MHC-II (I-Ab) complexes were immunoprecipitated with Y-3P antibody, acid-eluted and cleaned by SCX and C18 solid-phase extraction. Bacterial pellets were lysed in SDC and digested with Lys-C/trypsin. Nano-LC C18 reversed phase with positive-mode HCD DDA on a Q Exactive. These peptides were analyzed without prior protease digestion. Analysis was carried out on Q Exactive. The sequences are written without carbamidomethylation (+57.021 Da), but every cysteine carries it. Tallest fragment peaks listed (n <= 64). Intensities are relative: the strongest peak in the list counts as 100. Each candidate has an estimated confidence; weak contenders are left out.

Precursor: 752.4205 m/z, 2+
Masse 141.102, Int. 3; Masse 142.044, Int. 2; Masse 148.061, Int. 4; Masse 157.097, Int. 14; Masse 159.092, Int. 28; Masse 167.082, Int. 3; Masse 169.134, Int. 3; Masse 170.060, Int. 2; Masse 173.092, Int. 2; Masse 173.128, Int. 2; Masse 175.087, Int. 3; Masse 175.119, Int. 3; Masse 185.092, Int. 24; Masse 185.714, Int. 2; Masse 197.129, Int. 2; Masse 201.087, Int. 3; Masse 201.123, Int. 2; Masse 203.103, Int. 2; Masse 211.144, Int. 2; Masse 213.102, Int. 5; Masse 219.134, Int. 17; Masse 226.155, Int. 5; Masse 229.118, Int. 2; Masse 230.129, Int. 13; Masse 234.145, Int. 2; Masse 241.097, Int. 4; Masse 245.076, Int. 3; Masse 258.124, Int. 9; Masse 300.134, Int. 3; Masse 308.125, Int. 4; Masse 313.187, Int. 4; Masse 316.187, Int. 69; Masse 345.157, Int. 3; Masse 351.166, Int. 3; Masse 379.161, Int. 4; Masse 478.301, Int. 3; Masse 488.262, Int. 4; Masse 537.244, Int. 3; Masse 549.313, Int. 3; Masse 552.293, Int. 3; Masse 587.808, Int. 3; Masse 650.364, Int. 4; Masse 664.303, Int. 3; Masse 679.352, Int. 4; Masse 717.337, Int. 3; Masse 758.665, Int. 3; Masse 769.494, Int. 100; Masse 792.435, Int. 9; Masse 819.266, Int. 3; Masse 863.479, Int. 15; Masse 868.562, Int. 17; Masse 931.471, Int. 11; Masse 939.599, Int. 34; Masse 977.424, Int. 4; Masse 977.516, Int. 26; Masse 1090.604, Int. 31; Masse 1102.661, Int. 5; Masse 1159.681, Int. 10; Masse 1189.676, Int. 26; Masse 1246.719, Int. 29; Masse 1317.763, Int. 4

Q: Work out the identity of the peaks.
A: imm(W) 159.092, internal VP-CO 169.134, internal VT-CO 173.128, y1+ 175.119, internal VP 197.129, internal VT 201.123, a2+ 230.129, b2+ 258.124, internal SGY 308.125, b3+ 345.157, internal ASGY 379.161, b7-H2O+ 717.337, y7+ 769.494, y8+ 868.562, b9+ 931.471, y9+ 939.599, y10+ 1102.661, y11+ 1159.681, y12+ 1246.719, y13+ 1317.763

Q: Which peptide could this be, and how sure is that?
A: WASGYAVPVVTVVR - confident, 99%

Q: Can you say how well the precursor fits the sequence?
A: Theoretical m/z 752.4196; mass error +1.3 ppm.

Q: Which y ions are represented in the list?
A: y1, y7, y8, y9, y10, y11, y12 and y13.

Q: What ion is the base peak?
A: At m/z 769.494: y7+, corresponding to the last 7 residues (PVVTVVR), charge 1+.

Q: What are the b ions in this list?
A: b2, b3 and b9.